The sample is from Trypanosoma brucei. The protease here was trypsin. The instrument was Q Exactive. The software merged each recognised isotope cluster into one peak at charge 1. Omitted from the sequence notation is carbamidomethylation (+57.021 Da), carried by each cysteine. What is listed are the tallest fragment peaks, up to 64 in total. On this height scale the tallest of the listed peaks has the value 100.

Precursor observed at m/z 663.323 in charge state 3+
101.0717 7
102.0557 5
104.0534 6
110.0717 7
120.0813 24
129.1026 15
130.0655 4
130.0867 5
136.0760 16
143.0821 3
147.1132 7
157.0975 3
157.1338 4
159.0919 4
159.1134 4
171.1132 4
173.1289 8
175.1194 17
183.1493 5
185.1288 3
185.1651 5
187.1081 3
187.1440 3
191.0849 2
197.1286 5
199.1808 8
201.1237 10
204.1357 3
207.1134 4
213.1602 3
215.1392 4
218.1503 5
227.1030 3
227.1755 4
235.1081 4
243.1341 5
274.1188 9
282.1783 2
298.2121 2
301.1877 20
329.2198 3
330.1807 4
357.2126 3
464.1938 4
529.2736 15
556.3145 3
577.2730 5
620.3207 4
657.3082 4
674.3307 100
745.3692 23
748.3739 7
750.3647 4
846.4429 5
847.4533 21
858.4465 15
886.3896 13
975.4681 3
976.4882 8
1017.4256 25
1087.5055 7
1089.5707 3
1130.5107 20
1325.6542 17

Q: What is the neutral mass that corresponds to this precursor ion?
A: 1986.947 Da, which is the difference m/z − 1.00728 multiplied by 3.

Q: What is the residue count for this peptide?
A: 17 residues in total.

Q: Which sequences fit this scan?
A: GVCVHFDAMLLAPLCER
How sure: confident

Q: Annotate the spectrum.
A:
imm. E	102.0557
imm. M	104.0534
imm. H	110.0717
imm. F	120.0813
a2	129.1026
b2	157.0975
int LA-CO	157.1338
y1	175.1194
int LA	185.1288
int LL-CO	199.1808
int LL	227.1755
int LLA	298.2121
y3	464.1938
y4	577.2730
y5	674.3307
y6	745.3692
y7	858.4465
b8	886.3896
b9	1017.4256
b10	1130.5107

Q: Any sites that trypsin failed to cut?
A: There are none.